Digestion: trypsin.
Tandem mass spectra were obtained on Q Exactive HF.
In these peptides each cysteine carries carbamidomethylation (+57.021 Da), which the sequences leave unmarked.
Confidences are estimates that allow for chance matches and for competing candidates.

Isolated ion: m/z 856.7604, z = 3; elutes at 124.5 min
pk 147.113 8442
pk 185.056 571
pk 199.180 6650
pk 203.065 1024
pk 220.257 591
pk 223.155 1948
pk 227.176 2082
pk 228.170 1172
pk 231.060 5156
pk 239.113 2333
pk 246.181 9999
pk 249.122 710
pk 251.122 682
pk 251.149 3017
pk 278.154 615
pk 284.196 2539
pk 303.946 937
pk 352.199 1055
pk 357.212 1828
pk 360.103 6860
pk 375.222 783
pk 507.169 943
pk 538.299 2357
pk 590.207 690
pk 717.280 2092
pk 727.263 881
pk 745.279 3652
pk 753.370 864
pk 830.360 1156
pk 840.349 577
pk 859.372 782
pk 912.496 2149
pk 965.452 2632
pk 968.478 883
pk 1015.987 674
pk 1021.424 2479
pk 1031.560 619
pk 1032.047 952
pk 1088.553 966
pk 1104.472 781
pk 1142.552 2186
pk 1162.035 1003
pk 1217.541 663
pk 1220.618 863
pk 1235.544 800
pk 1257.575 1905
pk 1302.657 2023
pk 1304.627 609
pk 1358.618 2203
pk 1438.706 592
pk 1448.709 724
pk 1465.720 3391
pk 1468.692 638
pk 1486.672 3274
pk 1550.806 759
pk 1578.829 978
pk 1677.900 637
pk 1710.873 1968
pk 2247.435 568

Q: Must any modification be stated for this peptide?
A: No, there is none to report.

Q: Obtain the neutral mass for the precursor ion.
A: 2567.259 Da; that is (m/z − 1.00728) times 3.

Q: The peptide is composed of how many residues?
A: A total of 21 residues.

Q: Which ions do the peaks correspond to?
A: 147.11 = y1 +K, 246.18 = y2 +V, 375.22 = y3 +E, 753.37 = y6 +NTY, 965.45 = y8 +PD, 1220.62 = y10 +VR, 1710.87 = y14, 912.50 = y15++ +L, 1031.56 = y17++ +TH, 231.06 = b2 +DD, 360.10 = b3 +E, 507.17 = b4 +F, 745.28 = b6 +TH, 1021.42 = b8 +LY, 1235.54 = b10 +TL, 1015.99 = b17++, 1162.04 = b19++ +YE, 228.17 = y2-H2O, 357.21 = y3-H2O, 590.21 = b5-H2O, 727.26 = b6-H2O, 840.35 = b7-H2O, 1104.47 = b9-H2O, 1217.54 = b10-H2O, 203.07 = a2, 717.28 = a6, 199.18 = LI-CO internal, 223.16 = HL-CO internal, 227.18 = LI internal, 239.11 = TH internal, 249.12 = FT internal, 251.15 = HL internal, 352.20 = THL internal

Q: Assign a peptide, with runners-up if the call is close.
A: DDEFTHLYTLIVRPDNTYEVK (near certain, 99%)

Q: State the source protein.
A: Calreticulin (CALR, P27797), residues 165 to 185.

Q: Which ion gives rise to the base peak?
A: m/z 246.181 is y2: the last 2 residues (VK), charge 1+.

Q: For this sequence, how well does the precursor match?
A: Theoretical m/z 856.7587; mass error +1.9 ppm.